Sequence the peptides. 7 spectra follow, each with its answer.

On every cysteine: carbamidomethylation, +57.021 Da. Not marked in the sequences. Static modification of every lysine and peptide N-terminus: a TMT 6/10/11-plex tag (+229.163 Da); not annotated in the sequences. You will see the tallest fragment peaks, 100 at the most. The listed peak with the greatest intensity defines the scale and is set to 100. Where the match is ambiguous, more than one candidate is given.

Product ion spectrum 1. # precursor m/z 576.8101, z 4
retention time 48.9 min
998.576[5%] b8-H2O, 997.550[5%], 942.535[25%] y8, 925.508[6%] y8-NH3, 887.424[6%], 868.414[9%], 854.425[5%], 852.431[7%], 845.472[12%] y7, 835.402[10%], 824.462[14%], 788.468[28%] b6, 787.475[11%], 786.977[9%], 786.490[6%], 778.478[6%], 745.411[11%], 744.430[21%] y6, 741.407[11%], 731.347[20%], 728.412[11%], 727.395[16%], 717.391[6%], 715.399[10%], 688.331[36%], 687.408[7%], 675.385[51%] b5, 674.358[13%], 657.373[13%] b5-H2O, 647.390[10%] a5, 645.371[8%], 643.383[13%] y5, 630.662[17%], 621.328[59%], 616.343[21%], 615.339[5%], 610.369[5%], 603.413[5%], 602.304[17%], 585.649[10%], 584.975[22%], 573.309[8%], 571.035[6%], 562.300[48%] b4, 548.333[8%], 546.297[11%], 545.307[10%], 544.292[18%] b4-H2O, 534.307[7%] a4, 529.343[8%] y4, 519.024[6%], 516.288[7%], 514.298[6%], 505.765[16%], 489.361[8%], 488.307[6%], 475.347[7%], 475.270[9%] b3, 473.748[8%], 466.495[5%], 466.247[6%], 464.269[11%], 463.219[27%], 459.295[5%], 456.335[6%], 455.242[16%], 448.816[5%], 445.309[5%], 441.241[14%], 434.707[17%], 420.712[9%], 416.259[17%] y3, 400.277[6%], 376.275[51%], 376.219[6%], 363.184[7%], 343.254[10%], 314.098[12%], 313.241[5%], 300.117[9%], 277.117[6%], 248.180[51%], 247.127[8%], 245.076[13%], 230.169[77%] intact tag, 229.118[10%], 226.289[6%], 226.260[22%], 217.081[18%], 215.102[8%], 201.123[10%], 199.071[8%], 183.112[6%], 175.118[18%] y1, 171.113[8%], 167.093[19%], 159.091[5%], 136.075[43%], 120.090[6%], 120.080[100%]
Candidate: ASSSILIDESEPTTNIQIR via the M+1 peak [fairly confident]
PTMs: only the fixed ones

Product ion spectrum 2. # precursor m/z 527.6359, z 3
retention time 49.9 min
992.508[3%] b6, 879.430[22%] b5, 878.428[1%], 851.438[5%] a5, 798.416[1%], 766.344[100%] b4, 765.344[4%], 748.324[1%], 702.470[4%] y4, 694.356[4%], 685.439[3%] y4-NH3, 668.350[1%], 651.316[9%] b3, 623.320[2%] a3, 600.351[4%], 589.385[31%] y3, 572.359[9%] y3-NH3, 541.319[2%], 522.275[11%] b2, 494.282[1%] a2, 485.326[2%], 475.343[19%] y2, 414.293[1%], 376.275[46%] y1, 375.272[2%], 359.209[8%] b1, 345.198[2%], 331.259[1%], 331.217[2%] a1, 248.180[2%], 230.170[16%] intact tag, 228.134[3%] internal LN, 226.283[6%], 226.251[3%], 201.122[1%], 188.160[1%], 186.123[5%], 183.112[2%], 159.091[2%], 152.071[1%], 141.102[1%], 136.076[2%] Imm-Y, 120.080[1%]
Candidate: EYQ(deam)DLLNVK [confident]
PTMs: deamidation on Q3; Mass error: -0.3 ppm

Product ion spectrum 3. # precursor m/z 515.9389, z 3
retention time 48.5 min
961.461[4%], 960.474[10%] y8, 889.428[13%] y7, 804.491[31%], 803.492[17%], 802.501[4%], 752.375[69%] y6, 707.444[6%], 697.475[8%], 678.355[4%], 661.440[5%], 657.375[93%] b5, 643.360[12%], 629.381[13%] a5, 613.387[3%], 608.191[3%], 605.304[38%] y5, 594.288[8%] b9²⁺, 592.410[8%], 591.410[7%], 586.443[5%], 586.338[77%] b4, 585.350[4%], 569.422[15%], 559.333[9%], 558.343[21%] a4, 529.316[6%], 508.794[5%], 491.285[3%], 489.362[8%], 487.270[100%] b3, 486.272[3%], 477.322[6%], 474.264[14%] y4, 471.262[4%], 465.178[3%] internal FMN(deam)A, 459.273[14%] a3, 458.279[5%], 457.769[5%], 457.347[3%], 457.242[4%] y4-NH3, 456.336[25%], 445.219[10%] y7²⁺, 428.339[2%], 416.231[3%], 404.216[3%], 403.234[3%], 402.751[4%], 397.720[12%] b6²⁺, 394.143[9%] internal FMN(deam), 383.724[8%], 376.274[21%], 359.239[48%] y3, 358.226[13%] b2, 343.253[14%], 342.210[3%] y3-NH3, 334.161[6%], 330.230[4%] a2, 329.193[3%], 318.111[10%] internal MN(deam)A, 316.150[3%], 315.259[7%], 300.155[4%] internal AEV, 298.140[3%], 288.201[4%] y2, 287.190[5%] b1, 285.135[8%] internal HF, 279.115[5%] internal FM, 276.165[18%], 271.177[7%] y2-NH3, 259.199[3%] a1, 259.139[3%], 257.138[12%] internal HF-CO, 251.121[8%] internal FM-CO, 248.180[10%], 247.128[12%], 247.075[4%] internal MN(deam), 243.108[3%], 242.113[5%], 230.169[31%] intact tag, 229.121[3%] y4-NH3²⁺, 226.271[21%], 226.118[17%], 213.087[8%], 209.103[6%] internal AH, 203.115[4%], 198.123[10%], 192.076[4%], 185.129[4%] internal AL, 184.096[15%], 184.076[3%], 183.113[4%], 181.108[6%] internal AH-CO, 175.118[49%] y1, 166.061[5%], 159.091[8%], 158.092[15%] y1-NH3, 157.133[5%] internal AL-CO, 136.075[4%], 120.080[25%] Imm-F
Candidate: GAEVAHFMN(deam)ALR [confident]
PTMs: deamidation on N9; Mass error: -1.5 ppm

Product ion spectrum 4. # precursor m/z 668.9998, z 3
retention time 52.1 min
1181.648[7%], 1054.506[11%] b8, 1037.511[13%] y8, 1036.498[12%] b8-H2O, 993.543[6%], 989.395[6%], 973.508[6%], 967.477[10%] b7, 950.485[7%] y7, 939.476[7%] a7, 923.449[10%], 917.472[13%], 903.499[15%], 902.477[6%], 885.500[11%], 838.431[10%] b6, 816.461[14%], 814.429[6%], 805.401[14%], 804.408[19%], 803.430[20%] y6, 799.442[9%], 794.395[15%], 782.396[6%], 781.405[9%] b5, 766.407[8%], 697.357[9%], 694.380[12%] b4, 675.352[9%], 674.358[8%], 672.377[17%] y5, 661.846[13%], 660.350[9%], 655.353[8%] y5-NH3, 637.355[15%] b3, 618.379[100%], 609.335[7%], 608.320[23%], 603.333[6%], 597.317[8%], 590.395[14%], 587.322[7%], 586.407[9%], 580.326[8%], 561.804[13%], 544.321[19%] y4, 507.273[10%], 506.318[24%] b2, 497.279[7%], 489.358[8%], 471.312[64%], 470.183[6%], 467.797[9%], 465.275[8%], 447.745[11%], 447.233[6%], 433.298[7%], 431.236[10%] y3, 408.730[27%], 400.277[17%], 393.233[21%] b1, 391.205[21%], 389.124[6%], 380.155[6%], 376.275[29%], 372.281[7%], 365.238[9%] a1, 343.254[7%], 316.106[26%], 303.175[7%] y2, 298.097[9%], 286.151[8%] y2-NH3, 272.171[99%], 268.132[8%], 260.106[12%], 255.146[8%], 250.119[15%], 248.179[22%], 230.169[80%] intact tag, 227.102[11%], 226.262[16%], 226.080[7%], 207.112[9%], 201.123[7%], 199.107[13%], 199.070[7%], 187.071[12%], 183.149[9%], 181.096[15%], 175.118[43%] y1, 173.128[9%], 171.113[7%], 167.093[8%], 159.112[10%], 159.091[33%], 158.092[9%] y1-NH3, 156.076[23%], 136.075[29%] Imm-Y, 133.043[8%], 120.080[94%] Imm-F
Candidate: YIMGSGESFMQLQQR via the M+1 peak [confident]
PTMs: only the fixed ones

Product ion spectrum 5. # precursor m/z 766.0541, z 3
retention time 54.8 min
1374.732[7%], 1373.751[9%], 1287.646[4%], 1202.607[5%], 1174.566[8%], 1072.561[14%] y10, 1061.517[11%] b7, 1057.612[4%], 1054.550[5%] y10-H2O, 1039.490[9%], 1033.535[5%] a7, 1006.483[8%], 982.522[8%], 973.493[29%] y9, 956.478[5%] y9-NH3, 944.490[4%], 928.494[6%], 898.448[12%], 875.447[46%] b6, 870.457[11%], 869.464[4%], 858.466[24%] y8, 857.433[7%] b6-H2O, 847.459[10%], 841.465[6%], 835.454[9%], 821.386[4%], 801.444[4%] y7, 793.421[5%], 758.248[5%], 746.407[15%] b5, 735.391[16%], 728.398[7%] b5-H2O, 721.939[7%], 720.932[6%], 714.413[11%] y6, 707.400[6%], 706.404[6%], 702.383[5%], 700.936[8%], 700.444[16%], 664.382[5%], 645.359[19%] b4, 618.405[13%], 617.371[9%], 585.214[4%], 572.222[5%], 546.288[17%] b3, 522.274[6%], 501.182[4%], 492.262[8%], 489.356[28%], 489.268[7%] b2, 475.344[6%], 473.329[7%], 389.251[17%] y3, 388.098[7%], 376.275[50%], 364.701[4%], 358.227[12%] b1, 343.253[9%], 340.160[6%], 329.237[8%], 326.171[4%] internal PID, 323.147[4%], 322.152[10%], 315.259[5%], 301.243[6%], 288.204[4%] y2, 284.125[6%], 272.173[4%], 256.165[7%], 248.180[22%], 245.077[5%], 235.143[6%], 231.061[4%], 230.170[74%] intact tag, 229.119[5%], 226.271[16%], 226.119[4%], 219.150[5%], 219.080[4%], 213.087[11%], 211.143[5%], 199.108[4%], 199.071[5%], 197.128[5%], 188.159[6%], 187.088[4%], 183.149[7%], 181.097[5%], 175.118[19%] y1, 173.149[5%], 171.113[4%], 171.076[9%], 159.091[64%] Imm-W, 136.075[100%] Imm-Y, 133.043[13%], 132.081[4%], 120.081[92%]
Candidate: QMGVTEWYVN(deam)GSPIDTLR [fairly confident]
PTMs: deamidation on N10; Mass error: -0.2 ppm

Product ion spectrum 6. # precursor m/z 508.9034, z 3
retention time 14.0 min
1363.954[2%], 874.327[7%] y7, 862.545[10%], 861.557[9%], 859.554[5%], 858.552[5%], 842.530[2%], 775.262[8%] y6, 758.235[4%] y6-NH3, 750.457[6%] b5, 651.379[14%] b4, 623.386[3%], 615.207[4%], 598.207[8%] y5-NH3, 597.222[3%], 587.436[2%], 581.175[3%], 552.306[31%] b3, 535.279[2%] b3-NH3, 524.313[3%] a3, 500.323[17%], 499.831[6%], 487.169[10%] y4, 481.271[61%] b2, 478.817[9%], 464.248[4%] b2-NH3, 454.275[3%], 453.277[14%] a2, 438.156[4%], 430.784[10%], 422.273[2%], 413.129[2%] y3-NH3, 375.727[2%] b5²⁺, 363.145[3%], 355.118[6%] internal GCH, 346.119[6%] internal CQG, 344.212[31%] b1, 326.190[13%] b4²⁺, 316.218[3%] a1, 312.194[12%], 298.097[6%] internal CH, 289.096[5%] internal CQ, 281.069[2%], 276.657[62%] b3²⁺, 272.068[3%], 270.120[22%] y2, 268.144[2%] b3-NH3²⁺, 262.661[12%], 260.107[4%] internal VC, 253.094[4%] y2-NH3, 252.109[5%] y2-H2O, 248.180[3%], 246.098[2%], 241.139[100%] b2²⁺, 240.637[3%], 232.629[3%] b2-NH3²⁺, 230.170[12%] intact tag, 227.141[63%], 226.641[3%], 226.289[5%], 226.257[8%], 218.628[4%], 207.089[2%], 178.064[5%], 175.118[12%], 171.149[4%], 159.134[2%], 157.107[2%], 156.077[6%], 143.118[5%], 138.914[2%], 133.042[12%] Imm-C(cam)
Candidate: NHAVVCQGCHN [confident]
PTMs: only the fixed ones; Mass error: -2.7 ppm; Peptide ends: one end was not made by the enzyme

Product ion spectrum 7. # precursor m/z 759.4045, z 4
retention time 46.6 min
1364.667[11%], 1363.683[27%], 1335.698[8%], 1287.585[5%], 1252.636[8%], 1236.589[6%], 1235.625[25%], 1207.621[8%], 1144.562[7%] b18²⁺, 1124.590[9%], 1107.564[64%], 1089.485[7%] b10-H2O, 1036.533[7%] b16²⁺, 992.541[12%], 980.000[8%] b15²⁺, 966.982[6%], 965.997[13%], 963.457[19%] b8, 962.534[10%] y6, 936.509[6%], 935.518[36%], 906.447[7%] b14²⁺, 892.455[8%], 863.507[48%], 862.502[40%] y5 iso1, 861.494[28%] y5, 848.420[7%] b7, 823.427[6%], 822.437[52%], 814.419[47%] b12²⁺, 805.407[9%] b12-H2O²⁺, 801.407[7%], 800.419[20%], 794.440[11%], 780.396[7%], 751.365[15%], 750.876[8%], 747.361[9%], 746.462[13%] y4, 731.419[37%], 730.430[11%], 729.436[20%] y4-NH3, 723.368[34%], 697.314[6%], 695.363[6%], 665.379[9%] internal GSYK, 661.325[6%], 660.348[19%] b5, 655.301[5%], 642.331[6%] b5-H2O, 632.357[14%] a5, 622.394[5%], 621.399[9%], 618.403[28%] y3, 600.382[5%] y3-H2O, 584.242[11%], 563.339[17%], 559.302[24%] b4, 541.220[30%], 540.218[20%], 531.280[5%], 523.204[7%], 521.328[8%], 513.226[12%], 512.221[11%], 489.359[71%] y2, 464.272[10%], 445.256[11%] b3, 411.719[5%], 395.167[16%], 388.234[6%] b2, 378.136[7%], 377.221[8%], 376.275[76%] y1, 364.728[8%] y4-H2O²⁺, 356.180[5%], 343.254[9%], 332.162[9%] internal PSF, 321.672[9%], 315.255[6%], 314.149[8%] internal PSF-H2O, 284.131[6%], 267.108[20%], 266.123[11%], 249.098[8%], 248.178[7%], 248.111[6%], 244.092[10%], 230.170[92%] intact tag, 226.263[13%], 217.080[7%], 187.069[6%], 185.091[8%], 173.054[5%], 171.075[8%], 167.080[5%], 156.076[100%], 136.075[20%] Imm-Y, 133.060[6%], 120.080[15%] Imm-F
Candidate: GTGNTSTDGSYKPSFLTDQELK via the M+1 peak [confident]
PTMs: only the fixed ones

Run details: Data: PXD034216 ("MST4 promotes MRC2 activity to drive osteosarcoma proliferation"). In terms of species, the sample is from Homo sapiens. The protein sample was treated with trypsin for digestion. Acquisition details: instrument Orbitrap Fusion, fragmentation HCD.